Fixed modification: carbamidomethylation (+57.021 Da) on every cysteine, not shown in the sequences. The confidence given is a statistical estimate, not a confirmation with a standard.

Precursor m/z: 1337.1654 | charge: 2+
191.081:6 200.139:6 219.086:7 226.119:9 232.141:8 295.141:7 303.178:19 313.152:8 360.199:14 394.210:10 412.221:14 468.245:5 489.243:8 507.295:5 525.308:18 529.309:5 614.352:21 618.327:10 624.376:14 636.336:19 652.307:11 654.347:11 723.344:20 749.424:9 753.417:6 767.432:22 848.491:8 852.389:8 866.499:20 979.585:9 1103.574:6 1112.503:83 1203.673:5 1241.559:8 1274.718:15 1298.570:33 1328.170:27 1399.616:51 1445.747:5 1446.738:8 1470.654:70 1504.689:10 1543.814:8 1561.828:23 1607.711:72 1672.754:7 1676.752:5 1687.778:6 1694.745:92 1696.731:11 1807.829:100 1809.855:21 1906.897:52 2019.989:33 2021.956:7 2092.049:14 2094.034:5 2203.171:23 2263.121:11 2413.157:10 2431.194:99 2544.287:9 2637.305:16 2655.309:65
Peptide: ELPAGSVLVLSHATGEPYEAYEQGR (confident)
Mass error: +3.0 ppm; Explained intensity: 75%; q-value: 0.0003; Protein match: S-adenosyl methyltransferase (SRIMR7_05735, A0ABY3YVG7); Location: 202-226; Neutral mass: 2672.316 Da; Residues whose order the peaks leave open: P3-A4, S6-V7, G15-E16, P17-Y18, G24-R25
What each peak is:
232.141	y2
360.199	y3
489.243	y4
652.307	y5
723.344	y6
852.389	y7
1112.503	y9
1298.570	y11
1399.616	y12
1470.654	y13
1607.711	y14
1694.745	y15
1807.829	y16
1906.897	y17
2019.989	y18
2263.121	y21
2431.194	y23
2544.287	y24
468.245	b5
654.347	b7
767.432	b8
866.499	b9
979.585	b10
1203.673	b12
1274.718	b13
1561.828	b16
636.336	b7-H2O
749.424	b8-H2O
848.491	b9-H2O
1543.814	b16-H2O
1328.170	p-H2O(2+)
226.119	internal PAG
313.152	internal PAGS
412.221	internal PAGSV
525.308	internal PAGSVL

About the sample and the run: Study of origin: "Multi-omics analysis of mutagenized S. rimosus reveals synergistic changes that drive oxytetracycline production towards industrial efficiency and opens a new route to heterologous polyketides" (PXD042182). Species: Streptomyces rimosus subsp. rimosus. Sample details: material: cells. The protease here was trypsin. The experiment used Q Exactive HF as its mass spectrometer. These are deconvoluted peaks, so an ion of higher charge, the precursor included, can appear at its 1+ m/z.